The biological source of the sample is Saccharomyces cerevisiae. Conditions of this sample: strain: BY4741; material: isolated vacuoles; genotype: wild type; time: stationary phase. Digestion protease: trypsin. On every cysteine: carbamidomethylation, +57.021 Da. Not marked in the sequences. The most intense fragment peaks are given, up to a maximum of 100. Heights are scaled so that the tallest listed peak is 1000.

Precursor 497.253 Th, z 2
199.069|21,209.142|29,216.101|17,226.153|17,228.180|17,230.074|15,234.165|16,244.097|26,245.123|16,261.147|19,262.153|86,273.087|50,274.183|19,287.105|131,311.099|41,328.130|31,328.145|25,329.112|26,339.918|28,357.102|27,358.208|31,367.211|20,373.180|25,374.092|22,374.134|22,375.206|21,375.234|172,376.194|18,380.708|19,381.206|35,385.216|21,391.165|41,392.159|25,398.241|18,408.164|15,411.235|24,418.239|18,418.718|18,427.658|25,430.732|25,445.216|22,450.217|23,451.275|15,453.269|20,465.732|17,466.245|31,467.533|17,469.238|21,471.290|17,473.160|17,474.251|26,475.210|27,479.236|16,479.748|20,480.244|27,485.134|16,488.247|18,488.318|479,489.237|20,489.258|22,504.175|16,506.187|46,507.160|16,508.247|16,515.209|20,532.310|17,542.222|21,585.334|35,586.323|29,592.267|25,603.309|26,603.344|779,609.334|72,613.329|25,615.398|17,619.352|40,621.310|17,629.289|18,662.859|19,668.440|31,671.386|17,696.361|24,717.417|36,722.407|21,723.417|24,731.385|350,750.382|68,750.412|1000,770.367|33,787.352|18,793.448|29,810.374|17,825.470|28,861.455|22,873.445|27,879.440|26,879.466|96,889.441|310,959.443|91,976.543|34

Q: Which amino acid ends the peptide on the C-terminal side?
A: Lysine [K].

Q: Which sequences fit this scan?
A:
1. QDFDAAKAK | 95%

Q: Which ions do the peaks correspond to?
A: 750.412 y7, 603.344 y6, 488.318 y5, 506.187 b4, 585.334 y6-H2O, 209.142 y4++, 586.323 y6-NH3, 374.134 b3-NH3, 488.247 precursor-H2O++, 471.290 y5-NH3